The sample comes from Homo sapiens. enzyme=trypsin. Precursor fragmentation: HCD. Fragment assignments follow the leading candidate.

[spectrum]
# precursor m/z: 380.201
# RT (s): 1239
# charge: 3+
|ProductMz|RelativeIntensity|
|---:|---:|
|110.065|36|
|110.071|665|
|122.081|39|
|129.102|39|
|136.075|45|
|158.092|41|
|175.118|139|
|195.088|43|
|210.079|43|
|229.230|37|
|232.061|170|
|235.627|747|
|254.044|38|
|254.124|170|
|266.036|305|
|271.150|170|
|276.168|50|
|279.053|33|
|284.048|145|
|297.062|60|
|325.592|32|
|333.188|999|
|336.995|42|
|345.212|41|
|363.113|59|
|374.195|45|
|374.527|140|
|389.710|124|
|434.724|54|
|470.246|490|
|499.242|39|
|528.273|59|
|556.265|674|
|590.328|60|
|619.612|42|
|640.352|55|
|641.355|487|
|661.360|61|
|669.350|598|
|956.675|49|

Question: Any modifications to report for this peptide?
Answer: Nope.

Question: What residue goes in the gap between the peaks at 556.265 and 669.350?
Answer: The interval measures 113.085 and matches leucine or isoleucine (L/I), residue mass 113.084.

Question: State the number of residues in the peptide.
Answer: It has 10 residues.

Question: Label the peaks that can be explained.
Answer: 110.071 (imm H) | 158.092 (y1-NH3) | 175.118 (y1) | 195.088 (HG internal) | 235.627 (y4^2) | 254.124 (b2-NH3) | 271.150 (b2) | 276.168 (y2) | 333.188 (y3) | 374.195 (prec-H2O^3) | 374.527 (prec-NH3^3) | 434.724 (y8^2) | 470.246 (y4) | 499.242 (b4) | 528.273 (a5) | 556.265 (b5) | 640.352 (y6) | 641.355 (a6) | 669.350 (b6)

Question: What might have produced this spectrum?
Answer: NRPMGLHGTR (confidence 0.99)

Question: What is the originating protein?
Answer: Protein CBFA2T1 (RUNX1T1, Q06455), residues 327 to 336.